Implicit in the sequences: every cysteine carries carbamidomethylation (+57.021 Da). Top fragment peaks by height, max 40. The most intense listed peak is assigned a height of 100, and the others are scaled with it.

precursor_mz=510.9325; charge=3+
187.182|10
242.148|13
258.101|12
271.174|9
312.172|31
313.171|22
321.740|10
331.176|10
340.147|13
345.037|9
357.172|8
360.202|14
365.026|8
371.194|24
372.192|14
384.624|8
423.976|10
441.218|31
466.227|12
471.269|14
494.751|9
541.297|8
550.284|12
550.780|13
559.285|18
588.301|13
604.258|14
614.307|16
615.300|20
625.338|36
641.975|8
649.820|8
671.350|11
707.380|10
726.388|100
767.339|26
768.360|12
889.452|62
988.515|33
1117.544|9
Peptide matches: {"TALQEVYTLAEHR": "very high"}
Modified residues: none
Precursor mass error: -5.3 ppm
Explained intensity: 58%
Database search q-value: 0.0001
Protein match: Importin-8 (IPO8, O15397)
Protein positions: 989-1001
Neutral mass: 1529.776 Da
Fragment matches:
y6+ 726.388
y7+ 889.452
y5+ 625.338
y8+ 988.515
y3+ 441.218
y2+ 312.172
y5++ 313.171
y9++ 559.285
y10-H2O++ 614.307
y9-NH3++ 550.780
int(LQ) 242.148
y9-H2O++ 550.284
y11-NH3++ 671.350
y9+ 1117.544
int(QEV) 357.172

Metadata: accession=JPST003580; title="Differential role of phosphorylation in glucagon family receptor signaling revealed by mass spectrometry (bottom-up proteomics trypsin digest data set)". Derived from Homo sapiens. Recorded for this sample: strain: FreeStyle 293-F; material: cells; treatment: GIP (1-42); dose: 1 µM; time: 10 min. Digestion enzyme: trypsin.